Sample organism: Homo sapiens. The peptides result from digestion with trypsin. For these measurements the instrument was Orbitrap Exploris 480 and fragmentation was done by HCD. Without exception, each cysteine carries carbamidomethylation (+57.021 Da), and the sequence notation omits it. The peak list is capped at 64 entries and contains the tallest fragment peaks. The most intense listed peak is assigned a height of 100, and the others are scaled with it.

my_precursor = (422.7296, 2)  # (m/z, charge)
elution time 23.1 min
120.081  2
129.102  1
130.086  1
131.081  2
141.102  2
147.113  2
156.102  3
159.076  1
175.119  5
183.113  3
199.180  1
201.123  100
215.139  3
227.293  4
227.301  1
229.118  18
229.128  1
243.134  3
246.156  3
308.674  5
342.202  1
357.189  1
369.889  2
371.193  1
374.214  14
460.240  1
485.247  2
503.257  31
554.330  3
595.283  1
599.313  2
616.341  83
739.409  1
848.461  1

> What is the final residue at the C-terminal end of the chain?
Arginine, written R.

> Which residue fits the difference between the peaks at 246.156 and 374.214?
A gap of 128.058 fits glutamine (Q), residue mass 128.059.

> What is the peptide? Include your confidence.
DILEQAR
Estimated confidence: 0.95

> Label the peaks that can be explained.
a2 = 201.123, y5 = 616.341, y4 = 503.257, b2 = 229.118, y3 = 374.214, y5²⁺ = 308.674, y1 = 175.119, int(LE) = 243.134, int(LE-CO) = 215.139, y2 = 246.156, y4-H2O = 485.247, int(LEQ) = 371.193, y3-NH3 = 357.189, y2-NH3 = 229.128, b3 = 342.202

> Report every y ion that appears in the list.
y1, y2, y3, y4 and y5.

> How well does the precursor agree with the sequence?
-0.5 ppm, based on a calculated m/z of 422.7298.